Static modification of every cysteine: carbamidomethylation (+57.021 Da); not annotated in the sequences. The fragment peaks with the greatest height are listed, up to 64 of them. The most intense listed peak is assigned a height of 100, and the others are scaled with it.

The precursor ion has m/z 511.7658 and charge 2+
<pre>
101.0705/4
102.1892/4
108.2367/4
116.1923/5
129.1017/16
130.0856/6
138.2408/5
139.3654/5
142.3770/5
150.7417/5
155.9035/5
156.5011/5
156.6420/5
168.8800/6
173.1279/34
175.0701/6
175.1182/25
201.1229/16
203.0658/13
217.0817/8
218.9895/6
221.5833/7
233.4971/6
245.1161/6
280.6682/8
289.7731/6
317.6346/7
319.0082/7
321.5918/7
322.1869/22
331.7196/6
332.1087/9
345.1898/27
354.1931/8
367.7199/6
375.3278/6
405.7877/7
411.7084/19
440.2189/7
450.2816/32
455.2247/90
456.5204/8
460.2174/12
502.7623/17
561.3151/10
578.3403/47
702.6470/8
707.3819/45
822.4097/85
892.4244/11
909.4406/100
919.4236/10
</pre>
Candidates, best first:
- LSDEQKFR	99%
Elemental formula: C44H71N13O15 | Theoretical neutral mass: 1021.5193 Da | Precursor mass error: -2.2 ppm | Matched intensity: 73% | Bonds covered: 7 of 7 | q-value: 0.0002 | Organism: Flavobacterium johnsoniae | Residues whose order the peaks leave open: none
Fragment matches:
101.0705,immonium Q
173.1279,a2
175.0701,internal SD-28
175.1182,y1
201.1229,b2
203.0658,internal SD
322.1869,y2
332.1087,internal SDE
345.1898,y5-18^2
354.1931,y5^2
411.7084,y6^2
450.2816,y3
455.2247,y7^2
502.7623,p-18^2
561.3151,y4-17
578.3403,y4
707.3819,y5
822.4097,y6
909.4406,y7

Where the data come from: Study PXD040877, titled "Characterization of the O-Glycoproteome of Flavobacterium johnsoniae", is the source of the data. Species of origin: Flavobacterium johnsoniae UW101. Experimental condition: strain: UW101; extract: SDS-PAGE gel bands, trypsin digest. Digestion: trypsin. These spectra were measured on Orbitrap Fusion Lumos.